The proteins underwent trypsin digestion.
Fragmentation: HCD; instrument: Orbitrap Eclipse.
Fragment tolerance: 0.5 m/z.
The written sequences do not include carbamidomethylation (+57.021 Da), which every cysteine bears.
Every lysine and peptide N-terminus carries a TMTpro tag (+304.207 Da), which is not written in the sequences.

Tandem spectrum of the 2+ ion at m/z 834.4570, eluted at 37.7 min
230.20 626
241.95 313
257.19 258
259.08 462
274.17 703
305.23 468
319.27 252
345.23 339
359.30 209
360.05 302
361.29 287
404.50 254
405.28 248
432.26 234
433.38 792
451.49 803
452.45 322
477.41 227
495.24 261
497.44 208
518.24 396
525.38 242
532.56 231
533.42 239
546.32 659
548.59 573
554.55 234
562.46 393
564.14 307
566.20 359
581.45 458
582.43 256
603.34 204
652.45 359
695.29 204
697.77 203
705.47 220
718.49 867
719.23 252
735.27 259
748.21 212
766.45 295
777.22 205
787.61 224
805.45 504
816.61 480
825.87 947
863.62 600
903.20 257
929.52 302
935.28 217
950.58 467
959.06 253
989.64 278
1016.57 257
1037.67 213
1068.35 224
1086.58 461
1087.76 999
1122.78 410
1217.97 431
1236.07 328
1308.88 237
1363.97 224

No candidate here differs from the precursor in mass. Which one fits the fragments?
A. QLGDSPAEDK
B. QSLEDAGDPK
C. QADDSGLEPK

Option A, QLGDSPAEDK. b and y ions that find a matching peak: 16 for A, 6 for B and 7 for C.

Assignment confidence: 99%
Annotation: 825.87 (p-H2O²⁺); 718.49 (b4); 451.49 (y1); 433.38 (b1); 546.32 (b2); 863.62 (y5); 805.45 (b5); 950.58 (y6); 1122.78 (y8); 566.20 (y2); 452.45 (y1 13C); 766.45 (y4); 533.42 (y7²⁺); 432.26 (y5²⁺); 787.61 (b5-H2O); 603.34 (b3); 695.29 (y3)